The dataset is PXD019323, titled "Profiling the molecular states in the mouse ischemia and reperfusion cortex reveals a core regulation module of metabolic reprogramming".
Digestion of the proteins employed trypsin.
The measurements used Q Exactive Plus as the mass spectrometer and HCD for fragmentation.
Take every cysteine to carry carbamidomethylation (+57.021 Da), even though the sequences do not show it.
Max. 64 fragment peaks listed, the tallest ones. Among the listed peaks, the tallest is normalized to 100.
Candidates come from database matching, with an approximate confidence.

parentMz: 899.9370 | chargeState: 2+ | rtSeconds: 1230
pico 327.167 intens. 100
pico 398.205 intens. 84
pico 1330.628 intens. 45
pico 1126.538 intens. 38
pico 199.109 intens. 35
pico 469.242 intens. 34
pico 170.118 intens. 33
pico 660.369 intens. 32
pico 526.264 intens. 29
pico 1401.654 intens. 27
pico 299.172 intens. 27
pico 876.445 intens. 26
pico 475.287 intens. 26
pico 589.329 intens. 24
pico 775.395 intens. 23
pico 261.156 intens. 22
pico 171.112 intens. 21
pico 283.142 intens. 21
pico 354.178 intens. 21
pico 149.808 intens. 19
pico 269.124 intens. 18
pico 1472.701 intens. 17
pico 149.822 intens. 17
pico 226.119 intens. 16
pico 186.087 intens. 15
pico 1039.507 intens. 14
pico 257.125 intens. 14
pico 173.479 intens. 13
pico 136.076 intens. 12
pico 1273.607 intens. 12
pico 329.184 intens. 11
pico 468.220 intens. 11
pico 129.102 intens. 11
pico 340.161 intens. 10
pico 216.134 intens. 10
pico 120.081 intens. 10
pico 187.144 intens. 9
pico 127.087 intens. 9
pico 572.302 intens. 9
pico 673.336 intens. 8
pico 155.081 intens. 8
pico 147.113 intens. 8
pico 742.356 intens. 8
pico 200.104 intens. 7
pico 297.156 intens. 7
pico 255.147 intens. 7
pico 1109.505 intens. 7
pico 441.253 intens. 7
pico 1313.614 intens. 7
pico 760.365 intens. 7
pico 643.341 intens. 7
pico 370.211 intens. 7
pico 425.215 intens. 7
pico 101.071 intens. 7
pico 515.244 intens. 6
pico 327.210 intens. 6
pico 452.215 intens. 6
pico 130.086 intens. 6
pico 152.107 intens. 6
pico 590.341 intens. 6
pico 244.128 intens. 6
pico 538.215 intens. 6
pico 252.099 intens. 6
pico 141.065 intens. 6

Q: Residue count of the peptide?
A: The peptide has 16 residues.

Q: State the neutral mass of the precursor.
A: 1797.859 Da = 2 × (m/z − 1.00728).

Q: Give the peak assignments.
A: [(147.113, "y1 +K"), (261.156, "y2 +N"), (475.287, "y3 +K[hydroxyisobutyryl]"), (589.329, "y4 +N"), (660.369, "y5 +A"), (775.395, "y6 +D"), (876.445, "y7 +T"), (1039.507, "y8 +Y"), (760.365, "b8"), (129.102, "y1-18"), (130.086, "y1-17"), (244.128, "y2-17"), (572.302, "y4-17"), (643.341, "y5-17"), (141.065, "b2-18"), (269.124, "b3-18"), (340.161, "b4-18"), (742.356, "b8-18"), (226.119, "internal-APG"), (257.125, "internal-GQA"), (297.156, "internal-QAP"), (354.178, "internal-GQAP"), (515.244, "internal-DANK[hydroxyisobutyryl]"), (101.071, "immonium Q"), (120.081, "immonium F"), (136.076, "immonium Y")]

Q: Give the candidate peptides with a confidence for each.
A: TGQAPGFTYTDANK[hydroxyisobutyryl]NK
How sure: probable

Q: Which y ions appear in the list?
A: y1, y2, y3, y4, y5, y6, y7 and y8.

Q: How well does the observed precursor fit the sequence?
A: theoretical_mz=899.9339; error=+3.4 ppm.

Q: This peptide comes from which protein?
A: Cytochrome c (CYCS, P00004, Equus caballus), residues 41 to 56.

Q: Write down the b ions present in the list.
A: b8.